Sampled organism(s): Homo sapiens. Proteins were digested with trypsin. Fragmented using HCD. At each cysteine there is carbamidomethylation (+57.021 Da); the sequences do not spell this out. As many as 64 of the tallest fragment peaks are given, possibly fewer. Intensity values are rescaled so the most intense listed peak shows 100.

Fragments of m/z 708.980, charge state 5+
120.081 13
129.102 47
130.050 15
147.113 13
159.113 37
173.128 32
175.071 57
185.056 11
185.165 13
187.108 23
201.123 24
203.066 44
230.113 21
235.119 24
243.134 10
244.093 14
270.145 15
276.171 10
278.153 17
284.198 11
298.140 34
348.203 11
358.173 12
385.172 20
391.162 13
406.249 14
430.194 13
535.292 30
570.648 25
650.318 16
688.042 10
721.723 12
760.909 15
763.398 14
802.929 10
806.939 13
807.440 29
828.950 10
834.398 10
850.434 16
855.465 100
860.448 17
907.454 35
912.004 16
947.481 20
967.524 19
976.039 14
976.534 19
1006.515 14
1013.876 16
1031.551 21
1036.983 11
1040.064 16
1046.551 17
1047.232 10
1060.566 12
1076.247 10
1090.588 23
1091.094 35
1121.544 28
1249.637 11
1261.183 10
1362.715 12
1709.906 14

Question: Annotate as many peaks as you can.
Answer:
y1 +K 147.113
y2 +M 278.153
y3 +K 406.249
y4 +E 535.292
y5 +D 650.318
y6 +L 763.398
y7 +S 850.434
y8 +G 907.454
y9 +V 1006.515
y10 +D 1121.544
y11 +K 1249.637
y12 +L 1362.715
y14(2+) +HL 806.939
y15 +P 1709.906
y15(2+) 855.465
y15(3+) 570.648
y16(2+) +L 912.004
y17(2+) +Q 976.039
y18(2+) +Q 1040.064
y19(2+) +T 1090.588
y22(2+) +ELV 1261.183
y26(3+) 1013.876
b2 +DS 203.066
b21(3+) 807.440
y1-H2O 129.102
y17-NH3(2+) 967.524
y18-NH3(2+) 1031.551
b2-H2O 185.056
b3-H2O 298.140
b4-H2O 385.172
a2 175.071
internal SV-CO 159.113
internal SL-CO 173.128
internal SV 187.108
internal SL 201.123
internal TQ 230.113
internal PH 235.119
internal EL 243.134
internal NE 244.093
internal FK 276.171
internal LPH 348.203
internal TQQ 358.173
internal NEF 391.162
internal SVNE 430.194
imm(F) 120.081
y17(2+) iso1 976.534
y19(2+) iso1 1091.094

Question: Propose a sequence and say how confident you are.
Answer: DSLSVNEFKELVTQQLPHLLKDVGSLDEKMK (prob. 99%)

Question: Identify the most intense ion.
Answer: mz=855.465; ion=y15(2+); description=the last 15 residues (PHLLKDVGSLDEKMK), charge 2+

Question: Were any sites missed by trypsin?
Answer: missed=3; after K9, K21 and K29.

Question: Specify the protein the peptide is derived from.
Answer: Protein S100-A13 (S100A13, Q99584), residues 31 to 61.

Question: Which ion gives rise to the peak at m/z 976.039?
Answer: m/z 976.039 is due to y17(2+), that is, the last 17 residues (QLPHLLKDVGSLDEKMK), charge 2+.